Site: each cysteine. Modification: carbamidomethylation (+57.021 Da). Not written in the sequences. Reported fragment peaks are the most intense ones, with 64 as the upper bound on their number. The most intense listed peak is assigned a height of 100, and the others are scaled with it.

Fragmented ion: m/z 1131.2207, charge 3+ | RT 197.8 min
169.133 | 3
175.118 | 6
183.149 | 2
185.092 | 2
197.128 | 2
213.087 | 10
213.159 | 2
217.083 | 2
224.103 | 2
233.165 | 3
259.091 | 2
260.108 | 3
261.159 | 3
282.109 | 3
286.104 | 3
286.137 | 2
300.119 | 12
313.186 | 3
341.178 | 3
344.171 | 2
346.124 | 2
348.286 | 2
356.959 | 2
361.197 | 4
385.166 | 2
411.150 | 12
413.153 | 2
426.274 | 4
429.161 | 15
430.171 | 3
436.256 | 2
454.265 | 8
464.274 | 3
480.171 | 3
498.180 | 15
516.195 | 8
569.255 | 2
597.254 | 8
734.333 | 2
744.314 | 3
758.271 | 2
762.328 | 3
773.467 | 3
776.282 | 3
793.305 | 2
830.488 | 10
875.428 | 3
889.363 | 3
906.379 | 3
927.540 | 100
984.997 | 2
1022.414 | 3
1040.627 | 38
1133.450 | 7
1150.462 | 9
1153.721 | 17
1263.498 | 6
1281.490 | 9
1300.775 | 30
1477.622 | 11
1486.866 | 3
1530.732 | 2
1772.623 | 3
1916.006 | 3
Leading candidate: QMSTSEELDEMPVPDSESVFIIPGSVLLWR
How sure: high
Close rivals: none
Mods: none
Calculated mass: 3390.6363 Da
Precursor mass error: +1.2 ppm
Intensity explained: 79%
Protein match: Oxysterol-binding protein-related protein 1 (OSBPL1A, Q9BXW6)
Position in protein: 806-835
Taxon: Homo sapiens
Residues whose order the peaks leave open: Q1-M2, S3-E7, D9-E10, P12-V13, P14-E17, S18-V19, S25-L28
Annotated peaks: 927.540 -> y8+, 1040.627 -> y9+, 1300.775 -> y11+, 1153.721 -> y10+, 429.161 -> internal PDSE, 300.119 -> internal PDS, 1477.622 -> b13+, 213.087 -> internal PD, 830.488 -> y7+, 1150.462 -> b10+, 1281.490 -> b11+, 516.195 -> internal PDSES, 454.265 -> internal PGSVL, 1133.450 -> b10-NH3+, 175.118 -> y1+, 1263.498 -> b11-H2O+, 361.197 -> y2+, 282.109 -> internal PDS-H2O, 430.171 -> b4-H2O+, 889.363 -> b8-NH3+, 260.108 -> b2+, 776.282 -> b7-NH3+, 1486.866 -> y13+, 773.467 -> y6+, 261.159 -> internal FI, 233.165 -> internal FI-CO, 464.274 -> y8++, 906.379 -> b8+, 169.133 -> internal PV-CO, 217.083 -> internal SE, 793.305 -> b7+, 346.124 -> internal SEE, 185.092 -> internal PD-CO, 344.171 -> y2-NH3+, 213.159 -> internal VL, 197.128 -> internal PV, 259.091 -> internal EE

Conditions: Organism of origin: Homo sapiens. Sample conditions: strain: HEK-293; material: cells; method: Q Exactive shotgun LC-MS/MS. The digesting enzyme was trypsin. The technique used to fragment the peptides was HCD.